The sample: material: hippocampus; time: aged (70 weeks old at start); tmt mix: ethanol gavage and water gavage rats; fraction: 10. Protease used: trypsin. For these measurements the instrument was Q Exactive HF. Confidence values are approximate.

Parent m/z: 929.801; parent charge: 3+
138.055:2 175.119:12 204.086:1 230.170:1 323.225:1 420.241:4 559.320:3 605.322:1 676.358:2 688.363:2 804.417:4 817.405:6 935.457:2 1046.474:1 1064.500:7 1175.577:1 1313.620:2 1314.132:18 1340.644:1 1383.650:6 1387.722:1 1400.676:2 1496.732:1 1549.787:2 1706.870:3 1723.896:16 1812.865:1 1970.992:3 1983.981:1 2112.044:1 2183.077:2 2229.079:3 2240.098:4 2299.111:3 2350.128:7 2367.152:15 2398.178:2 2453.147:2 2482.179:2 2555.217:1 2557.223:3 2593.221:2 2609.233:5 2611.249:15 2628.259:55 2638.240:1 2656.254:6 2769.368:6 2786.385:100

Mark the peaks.
175.119,y1 +R
559.320,y5
688.363,y6 +E
817.405,y7 +E
1046.474,y9 +ND
1400.676,y12 +PTR
1723.896,y15 +PLL
1983.981,y17 +ME
2112.044,y18 +Q
2183.077,y19 +A
2240.098,y20 +G
420.241,b1 +[TMTpro]-D
605.322,b3 +QG
676.358,b4 +A
804.417,b5 +Q
935.457,b6 +M
1064.500,b7 +E
1387.722,b10 +PLL
1970.992,b15
2229.079,b17 +EE
1383.650,y12-NH3
1496.732,y13-NH3
1706.870,y15-NH3
2350.128,y21-H2O
1175.577,y21-H2O^2

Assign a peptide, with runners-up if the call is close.
[TMTpro]-DQGAQMEPLLPTRNDEEAVVDR
Confidence in the match: firm